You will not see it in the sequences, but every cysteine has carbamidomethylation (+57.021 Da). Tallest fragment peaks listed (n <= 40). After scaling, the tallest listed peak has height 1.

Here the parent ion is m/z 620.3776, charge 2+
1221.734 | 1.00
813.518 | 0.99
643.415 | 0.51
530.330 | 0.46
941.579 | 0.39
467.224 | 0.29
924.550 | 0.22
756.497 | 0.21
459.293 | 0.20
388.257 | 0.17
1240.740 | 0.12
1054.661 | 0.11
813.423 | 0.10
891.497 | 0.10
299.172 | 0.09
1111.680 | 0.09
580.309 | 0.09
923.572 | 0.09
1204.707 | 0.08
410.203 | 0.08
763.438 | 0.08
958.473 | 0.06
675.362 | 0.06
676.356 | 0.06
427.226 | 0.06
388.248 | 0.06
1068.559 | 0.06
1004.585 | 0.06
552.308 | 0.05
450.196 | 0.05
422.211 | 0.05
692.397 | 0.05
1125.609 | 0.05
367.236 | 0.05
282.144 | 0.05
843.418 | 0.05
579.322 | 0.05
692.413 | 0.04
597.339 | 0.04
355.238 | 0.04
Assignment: QGLQGLIAAGLAK
Certainty: 99%
Molecular formula: C55H98N16O16 | Neutral mass: 1238.741 Da | Peptide ends: one end was not made by the enzyme | Residues whose order the peaks leave open: G10-K13
Interpreted peaks: y4 388.257; y5 459.293; y6 530.330; y7 643.415; y8 756.497; y9 813.518; y10 941.579; y11 1054.661; y12 1111.680; b3 299.172; b4 427.226; b6 597.339; y10-NH3 924.550; b3-NH3 282.144; b4-NH3 410.203; b5-NH3 467.224; b6-H2O 579.322; b6-NH3 580.309; b7-H2O 692.413; b8-H2O 763.438; b10-H2O 891.497; b11-H2O 1004.585

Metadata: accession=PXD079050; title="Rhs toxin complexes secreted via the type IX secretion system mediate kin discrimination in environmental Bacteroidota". Sampled organism(s): Chryseobacterium nematophagum. Sample details: material: culture supernatant (secreted proteins); time: overnight culture; extract: TCA precipitation. Protein digestion was performed with trypsin. Data were collected on timsTOF HT.